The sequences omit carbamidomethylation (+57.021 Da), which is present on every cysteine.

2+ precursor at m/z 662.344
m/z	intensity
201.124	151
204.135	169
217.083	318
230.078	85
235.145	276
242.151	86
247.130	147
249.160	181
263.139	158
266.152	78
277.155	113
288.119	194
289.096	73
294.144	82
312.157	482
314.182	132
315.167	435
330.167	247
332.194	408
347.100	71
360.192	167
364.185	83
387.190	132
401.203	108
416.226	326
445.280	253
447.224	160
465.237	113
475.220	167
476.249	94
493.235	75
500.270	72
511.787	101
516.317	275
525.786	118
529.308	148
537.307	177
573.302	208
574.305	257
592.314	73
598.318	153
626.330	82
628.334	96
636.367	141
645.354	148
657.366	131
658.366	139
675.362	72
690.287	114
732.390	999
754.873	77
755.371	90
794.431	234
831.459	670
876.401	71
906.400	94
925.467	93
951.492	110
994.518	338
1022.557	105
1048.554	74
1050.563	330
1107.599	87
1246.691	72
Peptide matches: unknown

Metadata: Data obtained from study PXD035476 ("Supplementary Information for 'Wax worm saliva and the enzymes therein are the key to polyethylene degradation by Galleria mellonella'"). Sampled organism(s): Galleria mellonella. Conditions of this sample: material: saliva; time: larva; medium: beeswax. The digesting enzyme was trypsin. These spectra were measured on Q Exactive HF.